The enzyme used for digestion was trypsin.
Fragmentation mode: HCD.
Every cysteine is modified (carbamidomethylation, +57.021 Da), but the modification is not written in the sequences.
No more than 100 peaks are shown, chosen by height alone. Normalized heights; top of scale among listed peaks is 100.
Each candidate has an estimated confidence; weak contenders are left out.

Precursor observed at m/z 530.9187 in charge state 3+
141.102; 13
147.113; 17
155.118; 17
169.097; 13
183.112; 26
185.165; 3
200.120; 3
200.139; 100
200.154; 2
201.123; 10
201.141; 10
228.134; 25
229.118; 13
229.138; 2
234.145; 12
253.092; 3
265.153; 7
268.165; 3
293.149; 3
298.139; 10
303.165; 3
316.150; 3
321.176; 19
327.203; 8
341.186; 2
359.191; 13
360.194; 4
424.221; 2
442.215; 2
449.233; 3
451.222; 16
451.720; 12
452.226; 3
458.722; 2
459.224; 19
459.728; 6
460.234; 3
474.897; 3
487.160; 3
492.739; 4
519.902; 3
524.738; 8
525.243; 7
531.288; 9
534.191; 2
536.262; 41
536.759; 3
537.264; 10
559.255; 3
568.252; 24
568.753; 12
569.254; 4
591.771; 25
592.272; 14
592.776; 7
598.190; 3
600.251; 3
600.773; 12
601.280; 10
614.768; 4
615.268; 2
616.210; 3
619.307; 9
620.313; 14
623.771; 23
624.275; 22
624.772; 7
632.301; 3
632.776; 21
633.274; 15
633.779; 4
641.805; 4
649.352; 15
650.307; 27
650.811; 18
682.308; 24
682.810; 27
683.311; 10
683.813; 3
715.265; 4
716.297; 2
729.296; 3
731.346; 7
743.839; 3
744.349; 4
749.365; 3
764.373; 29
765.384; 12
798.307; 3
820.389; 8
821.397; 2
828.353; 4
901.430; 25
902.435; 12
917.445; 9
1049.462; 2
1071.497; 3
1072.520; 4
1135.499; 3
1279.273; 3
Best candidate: NLVESM[Oxidation]HDISQSSK
Probability: 99%
PTMs: oxidation on M6; Share of listed intensity explained: 71%; Backbone bonds with an ion: 12 of 13; Neutral mass: 1589.734 Da; Residues the ladder does not order: N1-L2
Fragment assignments: y1 at 147.113; internal-IS-H2O at 183.112; a2 at 200.139; internal-IS at 201.123; a2+i at 201.141; b2 at 228.134; internal-VE at 229.118; b2+i at 229.138; y2 at 234.145; internal-HD at 253.092; internal-VES-H2O at 298.139; y3-H2O at 303.165; internal-VES at 316.150; y3 at 321.176; b3 at 327.203; y8-H2O(2+) at 442.215; y4 at 449.233; y8(2+) at 451.222; y8(2+)+i at 451.720; y8(2+)+2i at 452.226; internal-SM[Oxidation]HD at 487.160; y9-CH4SO(2+) at 492.739; y9(2+) at 524.738; y9(2+)+i at 525.243; y5 at 536.262; y5+i at 537.264; y10-H2O(2+) at 559.255; y10(2+) at 568.252; y10(2+)+i at 568.753; y10(2+)+2i at 569.254; y11-CH4SO(2+) at 600.773; y11-CH4SO(2+)+i at 601.280; y11-H2O(2+) at 623.771; y11-H2O(2+)+i at 624.275; y11-H2O(2+)+2i at 624.772; y11(2+) at 632.776; y11(2+)+i at 633.274; y11(2+)+2i at 633.779; y6 at 649.352; y12-CH4SO(2+) at 650.307; y12-CH4SO(2+)+i at 650.811; y12(2+) at 682.308; y12(2+)+i at 682.810; y12(2+)+2i at 683.311; y12(2+)+3i at 683.813; y7 at 764.373; y8 at 901.430; y8+i at 902.435; y10-CH4SO at 1071.497; y10 at 1135.499